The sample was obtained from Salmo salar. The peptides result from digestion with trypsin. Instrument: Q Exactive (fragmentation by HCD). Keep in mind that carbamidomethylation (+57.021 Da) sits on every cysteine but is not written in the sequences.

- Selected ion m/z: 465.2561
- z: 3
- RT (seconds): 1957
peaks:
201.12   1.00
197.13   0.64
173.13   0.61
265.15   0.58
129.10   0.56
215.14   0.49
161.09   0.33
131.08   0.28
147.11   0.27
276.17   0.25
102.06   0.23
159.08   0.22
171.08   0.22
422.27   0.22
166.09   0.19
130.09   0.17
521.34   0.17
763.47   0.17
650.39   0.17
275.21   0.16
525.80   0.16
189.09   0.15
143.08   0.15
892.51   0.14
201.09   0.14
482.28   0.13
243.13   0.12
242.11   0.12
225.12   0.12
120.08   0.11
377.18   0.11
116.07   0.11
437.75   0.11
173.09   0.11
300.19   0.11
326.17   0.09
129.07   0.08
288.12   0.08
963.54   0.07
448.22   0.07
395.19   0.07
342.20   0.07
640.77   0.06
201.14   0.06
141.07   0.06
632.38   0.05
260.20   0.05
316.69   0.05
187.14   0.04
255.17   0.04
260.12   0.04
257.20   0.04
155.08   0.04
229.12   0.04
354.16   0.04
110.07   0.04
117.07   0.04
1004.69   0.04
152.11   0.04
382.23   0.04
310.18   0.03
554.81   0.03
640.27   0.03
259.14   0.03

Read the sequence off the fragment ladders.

For the precursor at m/z 465.2561 in charge state 3+, the neutral mass is 1392.746 Da.

The y-ion series, read from the C-terminus, with a start of 19.018 (water plus a proton):
y1 147.11: +128.09 = K
y2 275.21: +128.10 = K
y3 422.27: +147.06 = F
y4 521.34: +99.07 = V
y5 650.39: +129.05 = E
y6 763.47: +113.08 = L/I
y7 892.51: +129.04 = E
y8 963.54: +71.03 = A
From the last y ion to the whole peptide (MH+): 430.21 = a stretch that the mass alone does not identify

Sequence with mass gaps: {430.21}AELEVFKK. L = Leu or Ile.

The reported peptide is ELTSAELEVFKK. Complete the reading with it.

The gap of 430.21 is ELTS, calculated 430.206.
Calculated mass 1392.750 Da; observed 1392.746 Da.

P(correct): 0.99
Matched peaks: 102.06 = a1+ | 120.08 = immonium F | 129.10 = y1-H2O+ | 130.09 = y1-NH3+ | 147.11 = y1+ | 215.14 = a2+ | 225.12 = b2-H2O+ | 242.11 = int(TSA-H2O) | 243.13 = b2+ | 257.20 = y2-H2O+ | 260.12 = int(TSA) | 275.21 = y2+ | 288.12 = int(SAE) | 316.69 = y5-H2O++ | 326.17 = b3-H2O+ | 342.20 = int(LEV) | 382.23 = y6++ | 422.27 = y3+ | 437.75 = y7-H2O++ | 482.28 = y8++ | 521.34 = y4+ | 525.80 = y9++ | 632.38 = y5-H2O+ | 650.39 = y5+ | 763.47 = y6+ | 892.51 = y7+ | 963.54 = y8+